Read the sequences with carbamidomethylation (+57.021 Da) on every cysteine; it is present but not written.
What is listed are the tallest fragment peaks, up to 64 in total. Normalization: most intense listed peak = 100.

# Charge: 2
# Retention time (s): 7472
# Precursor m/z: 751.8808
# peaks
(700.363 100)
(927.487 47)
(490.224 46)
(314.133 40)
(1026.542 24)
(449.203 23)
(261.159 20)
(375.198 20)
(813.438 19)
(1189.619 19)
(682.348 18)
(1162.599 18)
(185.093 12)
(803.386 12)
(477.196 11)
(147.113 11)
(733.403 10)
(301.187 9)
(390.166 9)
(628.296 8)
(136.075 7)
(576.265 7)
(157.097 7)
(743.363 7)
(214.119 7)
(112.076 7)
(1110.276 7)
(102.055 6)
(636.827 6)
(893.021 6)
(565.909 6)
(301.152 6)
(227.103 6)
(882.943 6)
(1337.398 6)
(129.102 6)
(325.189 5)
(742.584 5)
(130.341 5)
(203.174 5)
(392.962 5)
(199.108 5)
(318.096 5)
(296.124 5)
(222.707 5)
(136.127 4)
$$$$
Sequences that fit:
  SPEYVNLPIN(deam)GNGK: 99%
Elemental formula: C66H103N17O23
Monoisotopic mass: 1501.7413 Da
Intensity explained: 71%
Taxon: Homo sapiens
Measured neutral mass: 1501.747 Da
Residues whose order the peaks leave open: S1-P2, P8-I9, G11-G13
Peak annotations:
102.055  Imm-E
129.102  y1-18
136.075  Imm-Y
147.113  y1
157.097  a2
185.093  b2
199.108  internal PE-28
214.119  internal VN
227.103  internal PE
296.124  b3-18
301.152  y3-17
314.133  b3
325.189  internal NLP
375.198  y4
390.166  internal PEY
449.203  a4
477.196  b4
490.224  y5
576.265  b5
700.363  y7
743.363  precursor-17(2+)
803.386  b7
813.438  y8
927.487  y9
1189.619  y11

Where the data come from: The biological material was derived from Homo sapiens. Fragmentation was done with HCD.